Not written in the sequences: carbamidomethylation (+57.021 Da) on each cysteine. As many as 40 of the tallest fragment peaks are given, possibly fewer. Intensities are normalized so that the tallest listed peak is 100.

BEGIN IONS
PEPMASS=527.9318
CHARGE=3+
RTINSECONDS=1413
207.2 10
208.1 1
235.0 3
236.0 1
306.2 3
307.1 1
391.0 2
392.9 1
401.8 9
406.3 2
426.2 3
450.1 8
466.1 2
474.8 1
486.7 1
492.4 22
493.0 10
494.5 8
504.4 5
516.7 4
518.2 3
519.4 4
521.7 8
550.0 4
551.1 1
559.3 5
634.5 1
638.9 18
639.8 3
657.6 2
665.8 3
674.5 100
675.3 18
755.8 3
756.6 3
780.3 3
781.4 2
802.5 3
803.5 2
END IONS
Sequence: AYACEGKPSVLVCK
P(correct): 0.99
Calculated mass: 1580.7691 Da
Matched intensity: 51%
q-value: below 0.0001
Observed mass: 1580.774 Da
Order not fixed by the main ion series: A1-Y2, C4-E5, G6-K7, P8-V10, L11-K14
Interpreted peaks: 207.2 a2; 235.0 b2; 306.2 b3; 401.8 y7 2+; 494.5 y9 2+; 519.4 y4; 674.5 y12 2+; 780.3 b7; 802.5 y7; 803.5 y7 13C

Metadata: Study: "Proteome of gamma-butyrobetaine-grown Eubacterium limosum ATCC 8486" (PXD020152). The sample was obtained from Eubacterium limosum. Recorded for this sample: strain: ATCC 8486; genome: CP019962.1; material: cells; treatment: gamma-butyrobetaine as growth substrate; dose: 50 mM; medium: defined anaerobic low salt medium. Digestion enzyme: trypsin. Note that the instrument was Orbitrap Fusion. Low-resolution MS/MS; allow 0.5 m/z on fragment masses.